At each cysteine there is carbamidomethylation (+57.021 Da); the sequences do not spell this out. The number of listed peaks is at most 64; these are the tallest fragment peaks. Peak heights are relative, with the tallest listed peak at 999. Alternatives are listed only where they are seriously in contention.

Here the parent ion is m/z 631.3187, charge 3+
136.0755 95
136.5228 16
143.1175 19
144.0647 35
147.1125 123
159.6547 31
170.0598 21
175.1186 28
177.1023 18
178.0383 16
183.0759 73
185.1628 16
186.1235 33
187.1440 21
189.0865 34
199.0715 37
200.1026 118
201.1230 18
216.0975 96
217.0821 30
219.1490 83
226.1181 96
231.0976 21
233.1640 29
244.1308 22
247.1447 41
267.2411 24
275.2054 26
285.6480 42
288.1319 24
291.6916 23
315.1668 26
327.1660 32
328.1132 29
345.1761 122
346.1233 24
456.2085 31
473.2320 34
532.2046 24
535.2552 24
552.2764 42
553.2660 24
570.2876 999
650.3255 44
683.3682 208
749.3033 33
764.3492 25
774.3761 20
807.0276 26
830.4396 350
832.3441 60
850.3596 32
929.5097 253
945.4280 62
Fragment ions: 147.1125 = y(1), 244.1308 = y(2), 345.1761 = y(3), 473.2320 = y(4), 570.2876 = y(5), 285.6480 = y(5)^2, 683.3682 = y(6), 830.4396 = y(7), 929.5097 = y(8), 200.1026 = b(2), 749.3033 = b(7), 850.3596 = b(8), 226.1181 = y(2)-H2O, 327.1660 = y(3)-H2O, 456.2085 = y(4)-NH3, 552.2764 = y(5)-H2O, 553.2660 = y(5)-NH3, 183.0759 = b(2)-NH3, 832.3441 = b(8)-H2O, 945.4280 = b(9)-H2O, 189.0865 = internal DT-CO, 199.0715 = internal TD[-18.0106], 217.0821 = internal DT, 219.1490 = internal VF-CO, 231.0976 = internal TE, 247.1447 = internal VF, 328.1132 = internal TED-H2O, 346.1233 = internal TED
Suggested sequence: AQGFTEDTIVFLPQTD[-18.0106]K
P(correct): 0.85
Other contenders: AQGFTEDTIVFLPQT[-18.0106]DK (0.05)
Too few site-determining ions to place the modification firmly.
Chemical formula: C86H130N20O28 | Monoisotopic mass: 1890.9363 Da | Bonds covered: 11 of 16 | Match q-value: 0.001 | Neutral mass: 1890.934 Da | Residues the ladder does not order: A1-Q2, G3-D7

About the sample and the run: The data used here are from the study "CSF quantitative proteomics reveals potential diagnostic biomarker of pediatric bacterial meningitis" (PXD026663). The sample analysed here came from Homo sapiens. Conditions of this sample: material: cerebrospinal fluid. Digestion of the proteins employed trypsin. Acquired on Q Exactive. Note that fragments of known charge are reported as if singly charged.